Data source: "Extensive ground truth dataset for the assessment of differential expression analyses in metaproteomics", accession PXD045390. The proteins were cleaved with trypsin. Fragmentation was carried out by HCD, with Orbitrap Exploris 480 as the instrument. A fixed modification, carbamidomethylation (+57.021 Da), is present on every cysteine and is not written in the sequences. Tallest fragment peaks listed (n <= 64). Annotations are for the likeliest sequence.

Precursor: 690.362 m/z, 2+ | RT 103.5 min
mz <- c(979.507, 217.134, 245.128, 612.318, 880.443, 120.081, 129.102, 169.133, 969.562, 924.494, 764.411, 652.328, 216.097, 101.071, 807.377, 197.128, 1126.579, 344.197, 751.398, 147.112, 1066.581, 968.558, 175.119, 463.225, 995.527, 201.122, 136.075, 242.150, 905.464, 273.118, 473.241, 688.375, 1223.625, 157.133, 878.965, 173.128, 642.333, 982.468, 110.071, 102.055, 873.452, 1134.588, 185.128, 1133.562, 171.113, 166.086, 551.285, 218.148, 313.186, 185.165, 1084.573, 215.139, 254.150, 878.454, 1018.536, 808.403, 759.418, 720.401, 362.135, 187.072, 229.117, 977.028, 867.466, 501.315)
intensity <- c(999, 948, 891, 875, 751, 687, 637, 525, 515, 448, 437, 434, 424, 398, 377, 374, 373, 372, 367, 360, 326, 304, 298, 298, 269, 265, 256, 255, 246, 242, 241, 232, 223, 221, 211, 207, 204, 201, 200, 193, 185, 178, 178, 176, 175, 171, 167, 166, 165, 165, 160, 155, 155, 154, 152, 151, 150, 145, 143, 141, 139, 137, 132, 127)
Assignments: 147.112: y1, 218.148: y2, 551.285: y5, 652.328: y6, 751.398: y7, 880.443: y8, 979.507: y9, 1126.579: y10, 1223.625: y11, 612.318: y11++, 254.150: b3, 201.122: y2-NH3, 129.102: a2, 344.197: internal VPF, 473.241: internal PFVE, 102.055: immonium E, 120.081: immonium F
Candidates:
1) GVPFVEVTGFEAK (confidence 0.99)
Formula: C65H98N14O19; Calculated monoisotopic mass: 1378.7133 Da; Explained intensity: 37%; Bond coverage: 9 of 12; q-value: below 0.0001; Order not fixed by the main ion series: G1-V2, G9-E11